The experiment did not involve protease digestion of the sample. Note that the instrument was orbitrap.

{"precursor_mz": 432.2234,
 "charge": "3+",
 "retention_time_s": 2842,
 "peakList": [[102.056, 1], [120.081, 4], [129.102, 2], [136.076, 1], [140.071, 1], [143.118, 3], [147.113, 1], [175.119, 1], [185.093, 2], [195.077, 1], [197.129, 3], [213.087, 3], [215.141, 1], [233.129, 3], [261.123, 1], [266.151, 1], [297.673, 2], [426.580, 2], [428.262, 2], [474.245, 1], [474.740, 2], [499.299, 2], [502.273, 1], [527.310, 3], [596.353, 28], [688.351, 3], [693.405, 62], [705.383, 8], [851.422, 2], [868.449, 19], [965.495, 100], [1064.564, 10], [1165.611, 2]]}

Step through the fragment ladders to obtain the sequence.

The precursor ion (m/z 432.2234, charge 3+) has a neutral mass of 1293.648 Da.

y series, read from the C-terminus, beginning at water plus a proton (19.018):
y1 175.119: +156.101 = R
y ion 705.383: +530.264 = a gap, not read here
y ion 868.449: +163.066 = Y
y ion 965.495: +97.046 = P
y ion 1064.564: +99.069 = V
y ion 1165.611: +101.047 = T
Taking the last y ion from MH+ leaves 129.04 = E

Combined: ETVPY<gap 530.264>R. These steps give only the mass of each gap.

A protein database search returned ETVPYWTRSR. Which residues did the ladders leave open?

Gap 530.264 -> WTRS (530.260)
Calculated mass 1293.647 Da; observed 1293.648 Da.

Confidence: 0.99
Fragment annotation:
| m/z | ion |
|---|---|
| 965.495 | y7+ |
| 868.449 | y6+ |
| 1064.564 | y8+ |
| 705.383 | y5+ |
| 233.129 | int. PY-CO |
| 688.351 | y5-NH3+ |
| 197.129 | int. VP |
| 213.087 | b2-H2O+ |
| 474.740 | y7-NH3++ |
| 851.422 | y6-NH3+ |
| 1165.611 | y9+ |
| 102.056 | a1+ |
| 261.123 | int. PY |
| 136.076 | imm. Y |
| 175.119 | y1+ |
| 474.245 | y7-H2O++ |
| 502.273 | y4-NH3+ |